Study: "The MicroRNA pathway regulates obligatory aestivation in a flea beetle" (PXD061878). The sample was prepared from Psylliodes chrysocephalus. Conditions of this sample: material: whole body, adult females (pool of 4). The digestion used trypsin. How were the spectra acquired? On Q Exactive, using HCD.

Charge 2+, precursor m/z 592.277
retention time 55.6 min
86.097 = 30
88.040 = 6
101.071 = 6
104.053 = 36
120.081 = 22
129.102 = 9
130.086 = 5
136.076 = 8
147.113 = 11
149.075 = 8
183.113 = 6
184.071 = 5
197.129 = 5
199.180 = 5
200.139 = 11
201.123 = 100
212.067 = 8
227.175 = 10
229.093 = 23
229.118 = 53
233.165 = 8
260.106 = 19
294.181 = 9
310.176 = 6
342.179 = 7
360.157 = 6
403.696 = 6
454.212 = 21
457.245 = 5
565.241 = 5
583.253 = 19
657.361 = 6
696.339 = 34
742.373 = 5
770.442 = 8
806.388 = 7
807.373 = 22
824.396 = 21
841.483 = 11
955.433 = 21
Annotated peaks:
immonium L/I	86.097
a1	88.040
immonium Q	101.071
immonium M	104.053
immonium F	120.081
y1-H2O	129.102
y1-NH3	130.086
y1	147.113
a2	201.123
b2	229.118
internal MQ	260.106
y2	294.181
b3	360.157
y6-H2O²⁺	403.696
y3	454.212
y4-H2O	565.241
y4	583.253
y5	696.339
y6-H2O	806.388
y6-NH3	807.373
y6	824.396
y7	955.433
Matches:
- DLMQLEC(+57.02)FK (confident, 99%)
Chemical formula: C51H82N12O16S2; Matched intensity: 76%; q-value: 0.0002; Observed mass: 1182.539 Da